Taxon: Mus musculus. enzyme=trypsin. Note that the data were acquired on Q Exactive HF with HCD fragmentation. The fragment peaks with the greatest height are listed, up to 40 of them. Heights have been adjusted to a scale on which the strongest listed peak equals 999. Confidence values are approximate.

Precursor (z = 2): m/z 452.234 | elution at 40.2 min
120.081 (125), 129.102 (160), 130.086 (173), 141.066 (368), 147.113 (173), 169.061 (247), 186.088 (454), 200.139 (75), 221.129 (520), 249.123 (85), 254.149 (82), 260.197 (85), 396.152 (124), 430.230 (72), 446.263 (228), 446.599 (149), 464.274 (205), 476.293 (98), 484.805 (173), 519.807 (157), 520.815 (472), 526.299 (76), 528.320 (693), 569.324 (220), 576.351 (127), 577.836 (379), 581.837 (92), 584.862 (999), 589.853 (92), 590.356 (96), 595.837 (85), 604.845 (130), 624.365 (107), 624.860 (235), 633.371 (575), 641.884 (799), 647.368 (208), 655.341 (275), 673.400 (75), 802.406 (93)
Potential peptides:
1) TFEEHIK	high
Formula: C41H62N10O13; Bonds covered: 5 of 6; Neutral mass: 902.453 Da; Termini: one end was not made by the enzyme; Stretches of unproven order: E4-H5
What each peak is: a2 = 221.13 | y5 = 655.34 | y1-NH3 = 130.09 | y1 = 147.11 | y1-H2O = 129.10 | imm F = 120.08 | y6 = 802.41 | b2 = 249.12 | y2 = 260.20 | y4 = 526.30